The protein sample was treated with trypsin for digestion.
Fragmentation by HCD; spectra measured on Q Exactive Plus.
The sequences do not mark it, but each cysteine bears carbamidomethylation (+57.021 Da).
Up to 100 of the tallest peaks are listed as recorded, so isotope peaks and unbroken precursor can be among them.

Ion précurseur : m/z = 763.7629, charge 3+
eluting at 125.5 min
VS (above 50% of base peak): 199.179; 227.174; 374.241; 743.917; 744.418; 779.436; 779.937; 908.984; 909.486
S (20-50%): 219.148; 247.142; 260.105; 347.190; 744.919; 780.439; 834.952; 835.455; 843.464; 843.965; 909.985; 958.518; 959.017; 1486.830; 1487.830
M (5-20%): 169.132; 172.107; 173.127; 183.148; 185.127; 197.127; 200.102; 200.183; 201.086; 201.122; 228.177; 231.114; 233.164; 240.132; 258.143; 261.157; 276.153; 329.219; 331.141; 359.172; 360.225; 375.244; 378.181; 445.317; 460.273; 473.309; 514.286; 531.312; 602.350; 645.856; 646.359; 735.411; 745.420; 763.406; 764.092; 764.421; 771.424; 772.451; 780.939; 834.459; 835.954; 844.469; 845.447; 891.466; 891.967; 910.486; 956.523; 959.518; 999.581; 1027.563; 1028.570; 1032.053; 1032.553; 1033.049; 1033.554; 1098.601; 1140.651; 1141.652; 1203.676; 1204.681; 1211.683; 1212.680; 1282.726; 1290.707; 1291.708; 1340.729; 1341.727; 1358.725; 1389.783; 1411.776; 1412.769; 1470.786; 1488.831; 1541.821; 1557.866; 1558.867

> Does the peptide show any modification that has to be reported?
Nope.

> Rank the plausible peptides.
- LLFVMQAPVSGFARGLAALAEK, 99%

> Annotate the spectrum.
169.132 -> internal PV-CO; 172.107 -> internal QA-CO; 185.127 -> internal LA; 197.127 -> internal PV; 199.179 -> a_2; 200.102 -> internal QA; 200.183 -> a_2 iso1; 201.086 -> internal AE; 219.148 -> internal FV-CO; 227.174 -> b_2; 228.177 -> b_2 iso1; 231.114 -> internal VM; 233.164 -> internal LF-CO; 247.142 -> internal FV; 258.143 -> y_2-H2O; 260.105 -> internal MQ; 261.157 -> internal LF; 276.153 -> y_2; 331.141 -> internal MQA; 347.190 -> y_3; 359.172 -> internal VMQ; 360.225 -> internal LFV; 374.241 -> b_3; 375.244 -> b_3 iso1; 378.181 -> internal FVM; 445.317 -> a_4; 460.273 -> y_4; 473.309 -> b_4; 514.286 -> y_5-NH3; 531.312 -> y_5; 602.350 -> y_6; 645.856 -> y_13++; 646.359 -> y_13++ iso1; 735.411 -> y_15-NH3++; 743.917 -> y_15++; 744.418 -> y_15++ iso1; 744.919 -> y_15++ iso2; 745.420 -> y_15++ iso3; 772.451 -> y_8; 779.436 -> y_16++; 779.937 -> y_16++ iso1; 780.439 -> y_16++ iso2; 780.939 -> y_16++ iso3; 834.459 -> y_17-H2O++; 834.952 -> y_17-NH3++; 835.455 -> y_17-NH3++ iso1; 835.954 -> y_17-NH3++ iso2; 843.464 -> y_17++; 843.965 -> y_17++ iso1; 844.469 -> y_17++ iso2; 908.984 -> y_18++; 909.486 -> y_18++ iso1; 909.985 -> y_18++ iso2; 910.486 -> y_18++ iso3; 958.518 -> y_19++; 959.017 -> y_19++ iso1; 959.518 -> y_19++ iso2; 1032.053 -> y_20++; 1032.553 -> y_20++ iso1; 1033.049 -> y_20++ iso2; 1033.554 -> y_20++ iso3; 1203.676 -> y_12; 1204.681 -> y_12 iso1; 1389.783 -> y_14; 1486.830 -> y_15; 1487.830 -> y_15 iso1; 1488.831 -> y_15 iso2; 1557.866 -> y_16; 1558.867 -> y_16 iso1

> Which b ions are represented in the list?
b2, b3 and b4.

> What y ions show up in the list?
y2, y3, y4, y5, y6, y8, y12, y13, y14, y15, y16, y17, y18, y19 and y20.

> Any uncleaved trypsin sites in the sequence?
1, located after R14.